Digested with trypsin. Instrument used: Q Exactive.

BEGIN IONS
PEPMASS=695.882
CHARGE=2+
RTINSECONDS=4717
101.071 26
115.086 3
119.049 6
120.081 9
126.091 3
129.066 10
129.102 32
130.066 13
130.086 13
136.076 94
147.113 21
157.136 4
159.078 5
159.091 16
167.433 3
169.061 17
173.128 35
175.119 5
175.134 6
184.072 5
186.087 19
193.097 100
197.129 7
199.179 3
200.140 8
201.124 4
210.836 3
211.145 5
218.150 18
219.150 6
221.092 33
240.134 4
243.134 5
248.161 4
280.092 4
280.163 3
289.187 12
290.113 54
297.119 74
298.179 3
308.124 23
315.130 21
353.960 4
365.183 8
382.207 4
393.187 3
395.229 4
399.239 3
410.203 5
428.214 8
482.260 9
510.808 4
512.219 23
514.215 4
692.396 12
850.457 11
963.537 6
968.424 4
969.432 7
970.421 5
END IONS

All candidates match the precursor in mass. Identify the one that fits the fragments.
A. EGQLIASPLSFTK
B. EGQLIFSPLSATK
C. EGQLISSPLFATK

The answer is A, EGQLIASPLSFTK.

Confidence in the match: 0.99
Fragment matches:
* 297.119 = b3-H2O
* 129.102 = y1-H2O
* 101.071 = imm(Q)
* 147.113 = y1
* 315.130 = b3
* 169.061 = b2-H2O
* 130.086 = y1-NH3
* 692.396 = y6
* 850.457 = y8
* 120.081 = imm(F)
* 482.260 = y4
* 428.214 = b4
* 410.203 = b4-H2O
* 159.078 = a2
* 395.229 = y3
* 248.161 = y2